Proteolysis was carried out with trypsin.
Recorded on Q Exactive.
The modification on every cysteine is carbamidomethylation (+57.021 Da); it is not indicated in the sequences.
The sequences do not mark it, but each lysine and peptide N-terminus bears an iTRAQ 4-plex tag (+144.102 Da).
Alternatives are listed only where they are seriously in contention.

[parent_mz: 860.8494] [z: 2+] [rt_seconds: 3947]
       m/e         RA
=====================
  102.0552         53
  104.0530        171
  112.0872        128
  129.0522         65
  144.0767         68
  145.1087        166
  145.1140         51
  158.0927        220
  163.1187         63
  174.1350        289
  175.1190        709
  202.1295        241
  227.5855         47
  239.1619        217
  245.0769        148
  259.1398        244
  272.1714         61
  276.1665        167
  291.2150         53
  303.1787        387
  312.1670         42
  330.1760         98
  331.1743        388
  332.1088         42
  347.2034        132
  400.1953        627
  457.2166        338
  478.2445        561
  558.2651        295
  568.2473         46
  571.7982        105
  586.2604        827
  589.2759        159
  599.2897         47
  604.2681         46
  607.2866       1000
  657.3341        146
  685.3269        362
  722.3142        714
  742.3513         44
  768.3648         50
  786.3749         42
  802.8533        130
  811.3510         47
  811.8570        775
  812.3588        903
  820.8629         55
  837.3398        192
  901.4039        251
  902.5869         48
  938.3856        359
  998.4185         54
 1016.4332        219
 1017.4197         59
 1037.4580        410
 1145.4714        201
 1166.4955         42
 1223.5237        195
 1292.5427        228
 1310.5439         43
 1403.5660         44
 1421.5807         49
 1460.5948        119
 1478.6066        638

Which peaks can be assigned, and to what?
ion	m/z
y1	175.1190
y2	276.1665
y3	347.2034
y4	478.2445
y5	607.2866
y6	722.3142
y7	837.3398
y8	938.3856
y9	1037.4580
y10	1166.4955
y11	1223.5237
b1	202.1295
b2	331.1743
y1-NH3	158.0927
y2-NH3	259.1398
y3-NH3	330.1760
y5-H2O	589.2759
y12-H3PO4	1292.5427
y13-H3PO4	1421.5807
b3-H3PO4	400.1953
b4-H3PO4	457.2166
b5-H3PO4	586.2604
b6-H3PO4	685.3269
b7-H3PO4	786.3749
b8-H3PO4	901.4039
b9-H3PO4	1016.4332
b10-H3PO4	1145.4714
a1	174.1350
a2	303.1787
prec-H3PO4++	811.8570
internal DE	245.0769
internal TDD	332.1088
imm. E	102.0552
imm. M	104.0530
imm. R-NH3	112.0872
cleaved tag	145.1087
prec-H3PO4++ isotope	812.3588

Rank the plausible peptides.
GES[Phospho]GEVTDDEMATR (confidence 99%)

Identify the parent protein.
1-phosphatidylinositol 4,5-bisphosphate phosphodiesterase epsilon-1 (Plce1, Q8K4S1), residues 1091 to 1104.